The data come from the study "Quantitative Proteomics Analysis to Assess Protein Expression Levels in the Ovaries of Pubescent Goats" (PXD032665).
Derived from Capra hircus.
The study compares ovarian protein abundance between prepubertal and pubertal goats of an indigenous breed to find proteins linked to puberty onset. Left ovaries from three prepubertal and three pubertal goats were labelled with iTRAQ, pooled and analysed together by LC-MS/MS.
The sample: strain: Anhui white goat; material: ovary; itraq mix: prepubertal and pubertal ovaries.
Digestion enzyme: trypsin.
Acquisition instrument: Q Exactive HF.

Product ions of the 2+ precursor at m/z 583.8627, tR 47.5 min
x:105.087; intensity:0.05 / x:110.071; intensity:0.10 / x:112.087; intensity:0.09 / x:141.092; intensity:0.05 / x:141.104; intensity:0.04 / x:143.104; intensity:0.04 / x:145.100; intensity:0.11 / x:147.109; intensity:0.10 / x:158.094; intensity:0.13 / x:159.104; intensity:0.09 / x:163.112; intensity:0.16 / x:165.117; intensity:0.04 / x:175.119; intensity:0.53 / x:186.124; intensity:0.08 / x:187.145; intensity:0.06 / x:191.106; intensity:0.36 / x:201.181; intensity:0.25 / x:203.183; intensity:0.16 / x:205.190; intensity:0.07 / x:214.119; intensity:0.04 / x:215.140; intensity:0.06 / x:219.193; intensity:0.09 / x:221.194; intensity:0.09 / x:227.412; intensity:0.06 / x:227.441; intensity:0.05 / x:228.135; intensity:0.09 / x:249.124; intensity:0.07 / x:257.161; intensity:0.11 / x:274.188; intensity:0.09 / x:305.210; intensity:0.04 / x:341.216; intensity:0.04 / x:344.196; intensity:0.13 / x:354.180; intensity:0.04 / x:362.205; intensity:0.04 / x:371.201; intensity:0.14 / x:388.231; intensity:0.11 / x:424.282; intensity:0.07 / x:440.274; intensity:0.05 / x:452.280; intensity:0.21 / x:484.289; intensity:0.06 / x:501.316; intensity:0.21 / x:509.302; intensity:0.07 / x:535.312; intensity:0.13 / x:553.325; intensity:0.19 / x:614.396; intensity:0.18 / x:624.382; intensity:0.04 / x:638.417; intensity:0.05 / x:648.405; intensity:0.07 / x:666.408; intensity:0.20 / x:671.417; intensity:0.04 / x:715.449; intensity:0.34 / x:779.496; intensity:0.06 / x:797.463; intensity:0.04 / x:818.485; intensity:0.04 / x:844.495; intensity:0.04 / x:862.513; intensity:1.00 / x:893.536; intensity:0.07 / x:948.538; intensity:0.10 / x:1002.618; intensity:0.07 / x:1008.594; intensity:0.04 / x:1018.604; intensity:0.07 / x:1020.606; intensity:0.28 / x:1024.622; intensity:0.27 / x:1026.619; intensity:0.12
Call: (+304.21)-FTILNVR - almost certain, 99%
Formula: C47[13C]7H91N14[15N]O13 | Calculated mass: 1165.7126 Da | Precursor mass error: -1.5 ppm | Share of listed intensity explained: 39% | Cleavages seen: 6 of 6 | Observed mass: 1165.711 Da
Fragment annotation: 175.119 y1; 715.449 y6; 501.316 y4; 452.280 b1; 666.408 b3; 553.325 b2; 614.396 y5; 371.201 y3-NH3; 158.094 y1-NH3; 535.312 b2-H2O; 388.231 y3; 257.161 y2-NH3; 274.188 y2; 112.087 imm(R-NH3); 893.536 b5; 424.282 a1; 648.405 b3-H2O; 779.496 b4; 484.289 y4-NH3; 638.417 a3; 341.216 int(ILN); 305.210 tag ion